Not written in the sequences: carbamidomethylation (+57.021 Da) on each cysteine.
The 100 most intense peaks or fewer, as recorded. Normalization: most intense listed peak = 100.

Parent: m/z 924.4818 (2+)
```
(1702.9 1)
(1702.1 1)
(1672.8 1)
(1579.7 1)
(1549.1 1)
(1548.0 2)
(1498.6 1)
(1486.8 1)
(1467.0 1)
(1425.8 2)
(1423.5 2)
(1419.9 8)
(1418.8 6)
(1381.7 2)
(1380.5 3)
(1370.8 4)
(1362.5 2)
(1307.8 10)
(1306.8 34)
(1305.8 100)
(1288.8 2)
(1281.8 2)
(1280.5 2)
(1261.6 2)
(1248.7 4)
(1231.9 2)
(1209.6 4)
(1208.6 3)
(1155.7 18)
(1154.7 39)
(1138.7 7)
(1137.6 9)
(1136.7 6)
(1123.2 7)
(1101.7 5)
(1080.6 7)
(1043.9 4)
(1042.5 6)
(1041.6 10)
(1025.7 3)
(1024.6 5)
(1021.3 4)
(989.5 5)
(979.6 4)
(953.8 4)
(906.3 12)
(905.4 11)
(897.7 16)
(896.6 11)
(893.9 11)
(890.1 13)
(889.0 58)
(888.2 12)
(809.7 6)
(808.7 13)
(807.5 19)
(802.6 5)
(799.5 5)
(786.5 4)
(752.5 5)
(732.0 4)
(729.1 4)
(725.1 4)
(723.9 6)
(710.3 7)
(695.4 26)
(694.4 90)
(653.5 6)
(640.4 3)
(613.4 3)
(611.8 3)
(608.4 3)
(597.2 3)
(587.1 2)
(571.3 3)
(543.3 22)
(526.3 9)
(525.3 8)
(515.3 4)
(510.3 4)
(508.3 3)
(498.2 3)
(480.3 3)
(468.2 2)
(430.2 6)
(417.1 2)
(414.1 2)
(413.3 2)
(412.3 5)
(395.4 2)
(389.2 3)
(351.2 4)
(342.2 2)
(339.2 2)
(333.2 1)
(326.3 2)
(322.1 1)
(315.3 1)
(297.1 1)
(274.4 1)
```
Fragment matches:
510.3,y4
694.4,y6 +PS
807.5,y7 +I
1080.6,y9 +CI
1305.8,y11 +PQ
653.5,y11^2+
1418.8,y12 +L
1548.0,y13 +E
430.2,b4
543.3,b5 +L
640.4,b6 +P
1041.6,b9 +QCI
1154.7,b10 +I
1425.8,b13 +PSS
412.3,b4-18
525.3,b5-18
526.3,b5-17
1024.6,b9-17
1136.7,b10-18
1137.6,b10-17
515.3,a5
695.4,y6 13C
1025.7,b9-17 13C
1042.5,b9 13C
1138.7,b10-17 13C
1155.7,b10 13C
1306.8,y11 13C
1549.1,y13 13C
Best candidate: SNVELPQCIIPSSYIK
Posterior probability: 99%
Other contenders: none
Mods: only the fixed ones | Elemental formula: C82H134N20O26S | Monoisotopic mass: 1846.9499 Da | Bond coverage: 9 of 15 | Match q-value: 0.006 | Protein: Actin-related protein 7 (ARP7, Q12406) | Protein positions: 22-37 | Protein's organism: Saccharomyces cerevisiae | Order not fixed by the main ion series: S1-V3, C8-I9, P11-S12, Y14-K16

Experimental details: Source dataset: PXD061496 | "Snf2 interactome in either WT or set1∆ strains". The sample under study is from Saccharomyces cerevisiae. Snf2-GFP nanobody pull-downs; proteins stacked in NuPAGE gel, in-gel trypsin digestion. Sample details: material: Snf2-GFP affinity purification; extract: GFP nanobody pull-down, in-gel trypsin digest. The digesting enzyme was trypsin. Instrument | Orbitrap Fusion. Fragment tolerance: 0.5 m/z.